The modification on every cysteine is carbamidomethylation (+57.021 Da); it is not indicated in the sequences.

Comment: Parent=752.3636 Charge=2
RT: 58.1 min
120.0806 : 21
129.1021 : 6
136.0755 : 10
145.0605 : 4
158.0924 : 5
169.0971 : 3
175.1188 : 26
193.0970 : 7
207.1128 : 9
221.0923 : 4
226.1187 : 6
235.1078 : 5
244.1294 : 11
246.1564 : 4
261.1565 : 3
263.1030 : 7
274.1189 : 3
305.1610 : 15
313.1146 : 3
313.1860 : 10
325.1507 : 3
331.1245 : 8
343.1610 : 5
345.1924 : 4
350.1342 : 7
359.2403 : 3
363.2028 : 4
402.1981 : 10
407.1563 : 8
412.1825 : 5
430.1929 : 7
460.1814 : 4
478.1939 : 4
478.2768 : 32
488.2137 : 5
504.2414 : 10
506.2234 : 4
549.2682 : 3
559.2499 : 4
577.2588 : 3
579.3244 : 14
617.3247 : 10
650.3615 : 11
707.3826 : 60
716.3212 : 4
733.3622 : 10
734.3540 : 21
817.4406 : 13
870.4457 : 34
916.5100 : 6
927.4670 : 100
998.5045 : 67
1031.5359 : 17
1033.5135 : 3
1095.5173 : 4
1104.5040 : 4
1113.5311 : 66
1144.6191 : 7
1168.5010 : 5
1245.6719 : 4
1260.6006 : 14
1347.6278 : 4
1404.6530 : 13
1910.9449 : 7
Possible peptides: {"VGSFDAGYGAGYLAR": "99%"}
Mods: none; Chemical formula: C68H98N18O21; Explained intensity: 69%; Backbone bonds with an ion: 13 of 14; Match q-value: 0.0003; Precursor neutral mass: 1502.713 Da; Order not fixed by the main ion series: G11-Y12
Interpreted peaks: 927.4670 = y9 | 998.5045 = y10 | 1113.5311 = y11 | 707.3826 = y7 | 870.4457 = y8 | 175.1188 = y1 | 120.0806 = immonium F | 1260.6006 = y12 | 579.3244 = y5 | 1404.6530 = y14 | 244.1294 = b3 | 650.3615 = y6 | 136.0755 = immonium Y | 207.1128 = internal-SF-28 | 407.1563 = internal-GSFD | 350.1342 = internal-SFD | 193.0970 = internal-GY-28 | 263.1030 = internal-FD | 129.1021 = a2 | 226.1187 = b3-18 | 488.2137 = b5-18 | 158.0924 = y1-17 | 235.1078 = internal-SF | 559.2499 = b6-18 | 221.0923 = internal-GY | 506.2234 = b5 | 246.1564 = y2 | 1095.5173 = y11-18 | 145.0605 = internal-GS | 1347.6278 = y13 | 359.2403 = y3 | 549.2682 = a6 | 577.2588 = b6

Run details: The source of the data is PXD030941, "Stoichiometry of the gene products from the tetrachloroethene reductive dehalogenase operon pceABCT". Digestion of the proteins employed trypsin. MS instrument: Orbitrap Exploris 480.